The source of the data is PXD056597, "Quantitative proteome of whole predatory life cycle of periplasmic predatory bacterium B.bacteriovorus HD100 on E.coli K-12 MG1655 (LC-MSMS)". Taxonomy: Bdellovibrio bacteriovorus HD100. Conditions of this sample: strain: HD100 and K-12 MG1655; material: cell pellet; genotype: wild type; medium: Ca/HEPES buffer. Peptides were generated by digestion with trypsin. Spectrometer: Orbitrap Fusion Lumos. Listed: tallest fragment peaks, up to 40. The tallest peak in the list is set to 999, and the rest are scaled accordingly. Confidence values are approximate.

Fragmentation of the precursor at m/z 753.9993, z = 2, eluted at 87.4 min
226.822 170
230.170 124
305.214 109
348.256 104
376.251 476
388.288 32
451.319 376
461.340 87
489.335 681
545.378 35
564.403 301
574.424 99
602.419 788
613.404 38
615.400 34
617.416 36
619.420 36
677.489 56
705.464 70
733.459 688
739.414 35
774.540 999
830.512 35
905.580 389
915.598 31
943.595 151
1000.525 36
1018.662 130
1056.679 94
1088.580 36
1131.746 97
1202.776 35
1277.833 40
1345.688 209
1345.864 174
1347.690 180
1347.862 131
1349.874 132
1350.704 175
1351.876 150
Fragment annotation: 451.319 -> y1 +K(tmtpro); 564.403 -> y2 +L; 677.489 -> y3 +I; 774.540 -> y4 +P; 905.580 -> y5 +M; 1018.662 -> y6 +I; 1131.746 -> y7 +L; 376.251 -> b1 +(tmtpro)-A; 489.335 -> b2 +L; 602.419 -> b3 +I; 733.459 -> b4 +M; 830.512 -> b5 +P; 943.595 -> b6 +I; 1056.679 -> b7 +L; 348.256 -> a1; 461.340 -> a2; 574.424 -> a3; 705.464 -> a4; 915.598 -> a6; 305.214 -> whole tag
Candidates, best first: {"(tmtpro)-ALIMPILK(tmtpro)": "99%"}
Modifications: a TMTpro tag on the N-terminus and a TMTpro tag on K8 | Explained intensity: 76% | Backbone bonds with an ion: 7 of 7 | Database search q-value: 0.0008 | Taxon: Bdellovibrio bacteriovorus | Precursor neutral mass: 1505.984 Da | Stretches of unproven order: none